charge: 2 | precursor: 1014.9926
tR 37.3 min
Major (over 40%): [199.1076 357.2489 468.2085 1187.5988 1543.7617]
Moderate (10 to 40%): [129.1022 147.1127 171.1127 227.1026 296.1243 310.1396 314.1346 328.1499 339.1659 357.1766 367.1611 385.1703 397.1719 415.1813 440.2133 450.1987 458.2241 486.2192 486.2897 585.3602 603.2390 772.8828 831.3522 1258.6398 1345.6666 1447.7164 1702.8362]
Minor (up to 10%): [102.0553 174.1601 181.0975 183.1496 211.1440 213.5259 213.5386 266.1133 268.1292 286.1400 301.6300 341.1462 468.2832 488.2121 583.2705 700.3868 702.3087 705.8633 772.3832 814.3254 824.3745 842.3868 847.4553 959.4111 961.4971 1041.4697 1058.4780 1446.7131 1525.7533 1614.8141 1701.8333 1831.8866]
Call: TPESAPTSAPENFDVEPIK
Assignment confidence: likely, 70%
Not ruled out: TPESAPTSAPENFDVEPLK (unlikely, 30%)
Mass alone cannot separate the I and L versions.
Measured neutral mass: 2027.971 Da
Peak annotations for the first candidate:
102.0553  E immonium
129.1022  y1-H2O
147.1127  y1
171.1127  a2
181.0975  b2-H2O
183.1496  int(PI-CO)
199.1076  b2
211.1440  int(PI)
227.1026  int(PE)
268.1292  int(PTS-H2O)
286.1400  int(PTS)
296.1243  int(PES-H2O)
310.1396  b3-H2O
314.1346  int(PES)
328.1499  b3
341.1462  int(PEN)
357.1766  int(SAPT)
357.2489  y3
385.1703  int(PESA)
397.1719  b4-H2O
415.1813  b4
458.2241  a5
468.2085  b5-H2O
468.2832  y4-H2O
486.2192  b5
486.2897  y4
488.2121  int(PENF)
583.2705  b6
585.3602  y5
603.2390  int(PENFD)
700.3868  y6
702.3087  int(PENFDV)
772.3832  y14 2+
772.8828  y14 2+ M+1
824.3745  b9-H2O
842.3868  b9
847.4553  y7
961.4971  y8
1187.5988  y10
1258.6398  y11
1345.6666  y12
1446.7131  y13
1447.7164  y13 M+1
1525.7533  y14-H2O
1543.7617  y14
1701.8333  y16
1702.8362  y16 M+1

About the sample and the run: The sample analysed here came from Xenopus laevis. The sample: material: calvaria bone (frontoparietal); time: stage NF60 (metamorphic tadpole). Digestion protease: trypsin. Acquired on Q Exactive HF-X with HCD.